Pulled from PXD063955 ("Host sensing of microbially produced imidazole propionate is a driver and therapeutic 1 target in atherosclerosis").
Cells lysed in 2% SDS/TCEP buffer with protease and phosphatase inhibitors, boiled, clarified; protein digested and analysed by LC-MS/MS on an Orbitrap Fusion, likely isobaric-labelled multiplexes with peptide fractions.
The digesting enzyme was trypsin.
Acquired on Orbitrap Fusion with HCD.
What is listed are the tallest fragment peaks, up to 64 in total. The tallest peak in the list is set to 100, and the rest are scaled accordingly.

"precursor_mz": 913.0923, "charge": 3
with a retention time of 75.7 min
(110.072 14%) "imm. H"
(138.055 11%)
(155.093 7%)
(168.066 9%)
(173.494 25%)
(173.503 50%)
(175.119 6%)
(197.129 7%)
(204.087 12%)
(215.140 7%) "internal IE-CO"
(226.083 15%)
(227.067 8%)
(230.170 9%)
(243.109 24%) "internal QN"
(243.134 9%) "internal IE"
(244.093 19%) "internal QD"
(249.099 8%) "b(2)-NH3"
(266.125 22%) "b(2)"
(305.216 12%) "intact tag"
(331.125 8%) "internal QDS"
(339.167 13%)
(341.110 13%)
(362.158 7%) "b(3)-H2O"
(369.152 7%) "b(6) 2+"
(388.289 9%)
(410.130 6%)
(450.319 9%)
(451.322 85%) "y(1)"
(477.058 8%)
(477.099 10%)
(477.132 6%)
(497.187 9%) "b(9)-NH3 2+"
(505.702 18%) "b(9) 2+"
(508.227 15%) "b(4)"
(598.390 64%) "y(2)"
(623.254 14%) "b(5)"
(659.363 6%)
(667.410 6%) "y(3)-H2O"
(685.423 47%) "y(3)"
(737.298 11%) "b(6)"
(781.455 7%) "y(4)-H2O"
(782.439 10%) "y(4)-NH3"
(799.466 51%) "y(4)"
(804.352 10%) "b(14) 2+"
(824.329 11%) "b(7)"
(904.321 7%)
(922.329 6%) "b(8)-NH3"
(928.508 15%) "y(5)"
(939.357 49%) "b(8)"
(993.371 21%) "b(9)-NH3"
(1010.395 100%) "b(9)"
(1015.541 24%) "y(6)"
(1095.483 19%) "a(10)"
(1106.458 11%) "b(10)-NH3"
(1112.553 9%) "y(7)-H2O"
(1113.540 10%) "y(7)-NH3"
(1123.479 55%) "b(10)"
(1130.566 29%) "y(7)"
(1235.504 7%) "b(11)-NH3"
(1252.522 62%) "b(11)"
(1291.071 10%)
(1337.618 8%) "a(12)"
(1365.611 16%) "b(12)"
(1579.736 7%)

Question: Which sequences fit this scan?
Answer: HQNQDNSDAIELNQDSENSFK[+304.2071], probability 0.99

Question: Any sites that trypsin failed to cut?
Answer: None were missed.